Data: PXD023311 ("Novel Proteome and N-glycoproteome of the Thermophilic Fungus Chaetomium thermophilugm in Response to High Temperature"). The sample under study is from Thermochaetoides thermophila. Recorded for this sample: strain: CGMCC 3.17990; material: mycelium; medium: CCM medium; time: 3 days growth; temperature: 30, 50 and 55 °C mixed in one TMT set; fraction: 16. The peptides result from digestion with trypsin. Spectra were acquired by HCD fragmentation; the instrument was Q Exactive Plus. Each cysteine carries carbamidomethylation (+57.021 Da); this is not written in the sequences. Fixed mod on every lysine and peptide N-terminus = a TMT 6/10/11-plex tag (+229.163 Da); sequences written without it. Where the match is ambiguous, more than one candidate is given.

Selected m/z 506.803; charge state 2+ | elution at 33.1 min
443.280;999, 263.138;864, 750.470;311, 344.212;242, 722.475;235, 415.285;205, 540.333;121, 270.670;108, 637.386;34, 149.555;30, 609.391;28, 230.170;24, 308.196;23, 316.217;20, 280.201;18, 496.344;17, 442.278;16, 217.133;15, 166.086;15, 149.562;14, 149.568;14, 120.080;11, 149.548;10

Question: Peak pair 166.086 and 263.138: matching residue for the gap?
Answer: The spacing of 97.052 matches proline (P), whose residue mass is 97.053.

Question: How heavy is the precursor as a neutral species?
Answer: The m/z less the proton mass (1.00728), all multiplied by 2, is 1011.591 Da.

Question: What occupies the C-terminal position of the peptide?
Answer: F = phenylalanine.

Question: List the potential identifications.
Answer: NVPPLPF - secure

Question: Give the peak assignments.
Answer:
166.086  y1
263.138  y2
344.212  b1
443.280  b2
540.333  b3
637.386  b4
750.470  b5
316.217  a1
415.285  a2
609.391  a4
722.475  a5
308.196  internal-PPL
120.080  imm. F
230.170  intact tag

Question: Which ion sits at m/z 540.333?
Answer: Identity of m/z 540.333: b3 - the first 3 residues (NVP), charge 1+.